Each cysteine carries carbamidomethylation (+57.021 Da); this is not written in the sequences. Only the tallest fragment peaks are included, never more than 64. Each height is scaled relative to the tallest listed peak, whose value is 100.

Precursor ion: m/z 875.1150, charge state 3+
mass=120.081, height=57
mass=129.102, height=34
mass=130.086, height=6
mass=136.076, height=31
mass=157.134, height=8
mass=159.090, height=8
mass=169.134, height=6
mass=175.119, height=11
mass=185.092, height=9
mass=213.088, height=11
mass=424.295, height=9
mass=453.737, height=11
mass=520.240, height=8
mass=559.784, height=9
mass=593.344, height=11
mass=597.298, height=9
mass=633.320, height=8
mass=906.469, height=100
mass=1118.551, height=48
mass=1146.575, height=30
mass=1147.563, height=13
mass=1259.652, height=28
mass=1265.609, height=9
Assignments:
y1+ +R: 175.119
y5+: 593.344
y8+ +PSE: 906.469
y8++: 453.737
y10+ +PD: 1118.551
y10++: 559.784
y11+ +F: 1265.609
y11++: 633.320
b4+: 424.295
b10+: 1146.575
b11+ +I: 1259.652
int(PS): 185.092
int(PD): 213.088
F immonium: 120.081
Y immonium: 136.076
Best match: KPVVVESYDEIVFPDPSESFLAR (prob. 0.90)
Modifications: none | Elemental formula: C121H183N27O38 | Mass error: +0.5 ppm | Matched intensity: 81% | Bonds covered: 8 of 22 | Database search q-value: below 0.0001 | Measured neutral mass: 2622.323 Da | Residues the ladder does not order: K1-V4, V5-E10, P14-D15, P16-E18, S19-A22

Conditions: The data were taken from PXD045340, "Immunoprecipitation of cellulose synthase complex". The analysed material came from Arabidopsis thaliana. Experimental condition: material: seedlings; genotype: expressing LTi6b-GFP; treatment: control bait LTi6b-GFP; time: 10 days old; extract: GFP-Trap immunoprecipitation, on-bead trypsin digest. The protein sample was treated with trypsin for digestion. Acquisition details: instrument Q Exactive, fragmentation HCD.